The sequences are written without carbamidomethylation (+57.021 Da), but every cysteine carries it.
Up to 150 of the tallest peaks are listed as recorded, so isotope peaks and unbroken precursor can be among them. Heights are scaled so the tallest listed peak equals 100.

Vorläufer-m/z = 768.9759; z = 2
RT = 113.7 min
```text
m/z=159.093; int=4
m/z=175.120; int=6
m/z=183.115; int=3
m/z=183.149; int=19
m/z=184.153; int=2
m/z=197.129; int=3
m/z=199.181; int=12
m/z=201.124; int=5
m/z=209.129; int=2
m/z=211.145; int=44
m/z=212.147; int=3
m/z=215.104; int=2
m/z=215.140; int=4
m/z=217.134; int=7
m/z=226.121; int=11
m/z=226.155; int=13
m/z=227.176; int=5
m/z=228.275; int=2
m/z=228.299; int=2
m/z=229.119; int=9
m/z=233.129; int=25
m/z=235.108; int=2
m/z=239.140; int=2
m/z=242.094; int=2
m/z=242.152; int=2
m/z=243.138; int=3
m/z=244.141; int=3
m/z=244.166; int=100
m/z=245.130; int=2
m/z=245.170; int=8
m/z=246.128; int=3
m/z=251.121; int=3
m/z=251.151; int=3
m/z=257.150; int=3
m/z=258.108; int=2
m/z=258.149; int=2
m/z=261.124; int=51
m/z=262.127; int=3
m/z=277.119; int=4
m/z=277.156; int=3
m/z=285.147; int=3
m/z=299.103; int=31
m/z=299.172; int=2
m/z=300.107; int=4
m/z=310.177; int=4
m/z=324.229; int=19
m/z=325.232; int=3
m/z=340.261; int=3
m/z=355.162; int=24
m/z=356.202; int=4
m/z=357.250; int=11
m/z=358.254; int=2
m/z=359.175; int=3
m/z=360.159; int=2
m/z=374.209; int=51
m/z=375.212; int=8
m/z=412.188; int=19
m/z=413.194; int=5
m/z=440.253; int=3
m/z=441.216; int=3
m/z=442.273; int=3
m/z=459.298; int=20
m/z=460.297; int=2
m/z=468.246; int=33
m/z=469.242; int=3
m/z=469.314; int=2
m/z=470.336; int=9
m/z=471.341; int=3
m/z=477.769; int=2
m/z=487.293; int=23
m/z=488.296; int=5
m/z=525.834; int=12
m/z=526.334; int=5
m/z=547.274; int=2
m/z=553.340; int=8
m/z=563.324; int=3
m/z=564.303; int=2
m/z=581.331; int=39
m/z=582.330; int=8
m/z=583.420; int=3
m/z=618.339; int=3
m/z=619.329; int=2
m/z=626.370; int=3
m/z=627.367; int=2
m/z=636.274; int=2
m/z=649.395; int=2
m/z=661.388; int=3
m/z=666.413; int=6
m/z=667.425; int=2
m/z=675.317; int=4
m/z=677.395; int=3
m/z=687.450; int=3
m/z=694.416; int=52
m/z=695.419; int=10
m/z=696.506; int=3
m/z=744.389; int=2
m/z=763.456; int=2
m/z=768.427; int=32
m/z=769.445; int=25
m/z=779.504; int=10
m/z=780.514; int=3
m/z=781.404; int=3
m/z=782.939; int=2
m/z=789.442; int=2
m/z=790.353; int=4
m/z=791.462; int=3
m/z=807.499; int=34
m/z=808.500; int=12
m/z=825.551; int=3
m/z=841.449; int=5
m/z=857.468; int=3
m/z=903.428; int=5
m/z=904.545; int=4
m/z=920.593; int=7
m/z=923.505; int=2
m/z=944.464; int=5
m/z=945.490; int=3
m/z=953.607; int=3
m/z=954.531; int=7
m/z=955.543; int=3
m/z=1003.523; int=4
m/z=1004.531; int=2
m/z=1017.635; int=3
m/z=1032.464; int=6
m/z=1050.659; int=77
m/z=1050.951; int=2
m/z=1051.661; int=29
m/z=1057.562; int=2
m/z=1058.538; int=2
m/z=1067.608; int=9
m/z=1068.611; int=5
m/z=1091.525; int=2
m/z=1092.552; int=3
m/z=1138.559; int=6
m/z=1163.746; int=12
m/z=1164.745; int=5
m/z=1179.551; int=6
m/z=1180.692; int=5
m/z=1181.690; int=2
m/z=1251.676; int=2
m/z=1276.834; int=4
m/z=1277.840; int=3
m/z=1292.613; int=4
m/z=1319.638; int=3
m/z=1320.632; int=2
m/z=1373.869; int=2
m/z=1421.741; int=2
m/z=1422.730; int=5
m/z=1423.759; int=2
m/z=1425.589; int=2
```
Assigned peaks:
PI-28 internal 183.149
PI-28 internal+i 184.153
II-28 internal 199.181
PI internal 211.145
PI internal+i 212.147
PQ internal 226.121
y2-18 226.155
II internal 227.176
a2 233.129
y2 244.166
y2+i 245.170
QE internal 258.108
b2 261.124
b2+i 262.127
PII internal 324.229
PII internal+i 325.232
ILI internal 340.261
PQE internal 355.162
b3-18 356.202
y3 357.250
y3+i 358.254
b3 374.209
b3+i 375.212
a4 459.298
IPQE internal 468.246
y4 470.336
y4+i 471.341
b4 487.293
b4+i 488.296
y9^2 525.834
y9^2+i 526.334
PQEIL internal 581.331
PQEIL internal+i 582.330
y5 583.420
y12^2 687.450
PQEILI internal 694.416
PQEILI internal+i 695.419
y6 696.506
y7 825.551
b7 841.449
y8 953.607
b8 954.531
y9 1050.659
y9+i 1051.661
b9 1067.608
b9+i 1068.611
y10 1163.746
y10+i 1164.745
b10 1180.692
b10+i 1181.690
y11 1276.834
y11+i 1277.840
Sequence: YPIIPQEILILPK
Probability correct: 99%
Error: +3.0 ppm; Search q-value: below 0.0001; Measured neutral mass: 1535.937 Da; Stretches of unproven order: P12-K13
Probably co-isolated: LDMFELDSFMYK, 2+, precursor 769.85. Ions: b2 229.119, y2 310.177, b3 360.159, y3 441.216, b5 636.274, y5 675.317, y7 903.428, y9 1179.551

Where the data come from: Sample species: Bombyx mori. Conditions of this sample: material: whole animal; time: pupa, day 3 post-pupation; stage: pupa. Enzymatic digestion was performed using trypsin. The instrument was Orbitrap Exploris 480, and the fragmentation method was HCD.